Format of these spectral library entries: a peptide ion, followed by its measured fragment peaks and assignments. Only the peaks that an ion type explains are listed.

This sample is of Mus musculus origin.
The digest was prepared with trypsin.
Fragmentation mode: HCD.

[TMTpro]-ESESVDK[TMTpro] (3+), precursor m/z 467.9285
<peaks>
159.113=18 int. SV-CO
187.108=6 int. SV
199.071=6 int. SE-H2O
215.103=3 int. VD
217.082=3 int. SE
305.214=17 whole tag
406.262=5 a1
434.257=38 b1
451.320=53 y1
493.294=4 a2
503.279=15 b2-H2O
521.289=29 b2
548.336=4 y2-H2O
566.347=100 y2
622.337=15 a3
632.321=4 b3-H2O
650.332=55 b3
665.416=7 y3
709.369=12 a4
719.353=57 b4-H2O
737.364=44 b4
</peaks>
Confidence: near certain, 99%